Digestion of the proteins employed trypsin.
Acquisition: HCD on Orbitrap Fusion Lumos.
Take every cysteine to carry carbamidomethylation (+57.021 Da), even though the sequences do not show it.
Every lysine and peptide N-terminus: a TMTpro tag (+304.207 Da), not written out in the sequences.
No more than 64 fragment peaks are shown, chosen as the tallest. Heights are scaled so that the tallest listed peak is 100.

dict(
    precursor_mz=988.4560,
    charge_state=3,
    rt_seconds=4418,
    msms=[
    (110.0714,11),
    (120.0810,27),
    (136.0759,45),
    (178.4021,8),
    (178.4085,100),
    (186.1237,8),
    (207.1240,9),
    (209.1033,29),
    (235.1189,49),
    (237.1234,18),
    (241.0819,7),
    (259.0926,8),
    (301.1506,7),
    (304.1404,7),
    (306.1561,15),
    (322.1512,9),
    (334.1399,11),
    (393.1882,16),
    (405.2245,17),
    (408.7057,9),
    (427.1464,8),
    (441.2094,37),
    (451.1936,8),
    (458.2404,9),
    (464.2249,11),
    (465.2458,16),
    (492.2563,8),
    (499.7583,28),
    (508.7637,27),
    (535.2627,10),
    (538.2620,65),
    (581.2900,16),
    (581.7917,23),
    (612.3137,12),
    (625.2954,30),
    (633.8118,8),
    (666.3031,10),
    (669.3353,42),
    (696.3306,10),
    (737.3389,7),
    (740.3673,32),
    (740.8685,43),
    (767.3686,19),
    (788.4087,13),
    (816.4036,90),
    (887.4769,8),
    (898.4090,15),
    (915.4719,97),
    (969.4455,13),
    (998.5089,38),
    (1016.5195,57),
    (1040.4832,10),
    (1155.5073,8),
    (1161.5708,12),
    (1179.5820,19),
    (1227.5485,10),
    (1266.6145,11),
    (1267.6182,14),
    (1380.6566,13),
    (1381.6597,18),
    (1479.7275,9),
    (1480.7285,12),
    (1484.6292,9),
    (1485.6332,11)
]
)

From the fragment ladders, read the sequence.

With a charge of 3+, the precursor at m/z 988.4560 amounts to 2962.346 Da as a neutral molecule.

y series (read from the C-terminus; start 19.018, water plus a proton):
y 441.2094: +422.1916 = a gap, left open
y 538.2620: +97.0526 = P
y 625.2954: +87.0334 = S
y 696.3306: +71.0352 = A
y 767.3686: +71.0380 = A
y 898.4090: +131.0404 = M
y 969.4455: +71.0365 = A
y 1040.4832: +71.0377 = A
y 1155.5073: +115.0241 = D
y 1484.6292: +329.1219 = a gap, left open
Spacing between the final y ion and MH+: 1478.72 = a gap, left open

b series read N-terminus first; origin at a proton (1.007):
b1 465.2458: +464.2385 = C(+57.02) with the terminal +304.21
b2 612.3137: +147.0679 = F
b3 669.3353: +57.0216 = G
b4 816.4036: +147.0683 = F
b5 915.4719: +99.0683 = V
b6 1016.5195: +101.0476 = T
b7 1179.5820: +163.0625 = Y
b8 1266.6145: +87.0325 = S
b9 1380.6566: +114.0421 = N
b10 1479.7275: +99.0709 = V

From these steps alone: CFGFVTYSNV<329.1219>DAAMAASP<422.1916>.

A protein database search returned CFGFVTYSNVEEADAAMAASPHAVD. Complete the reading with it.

EEA accounts for the 329.1219 gap (calc. 329.122).
HAVD accounts for the 422.1916 gap (calc. 422.191).
Peptide mass: 2962.344 Da (calculated).

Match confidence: 99%
Identified fragments:
915.4719	b(5)
816.4036	b(4)
538.2620	y(5)
1016.5195	b(6)
235.1189	internal-PH
136.0759	imm. Y
669.3353	b(3)
998.5089	b(6)-H2O
441.2094	y(4)
625.2954	y(6)
209.1033	internal-HA
120.0810	imm. F
767.3686	y(8)
1179.5820	b(7)
1381.6597	b(9) iso1
405.2245	internal-PHAV
393.1882	internal-ASPH
465.2458	b(1)
306.1561	internal-PHA
898.4090	y(9)
1267.6182	b(8) iso1
1380.6566	b(9)
788.4087	a(4)
969.4455	y(10)
612.3137	b(2)
1161.5708	b(7)-H2O
1480.7285	b(10) iso1
110.0714	imm. H
1266.6145	b(8)
1485.6332	y(15) iso1
1040.4832	y(11)
696.3306	y(7)
207.1240	internal-PH-CO
322.1512	internal-SPH
1484.6292	y(15)
1479.7275	b(10)
887.4769	a(5)
259.0926	internal-EE
1155.5073	y(12)
304.1404	internal-SPH-H2O
301.1506	internal-SNV
241.0819	internal-EE-H2O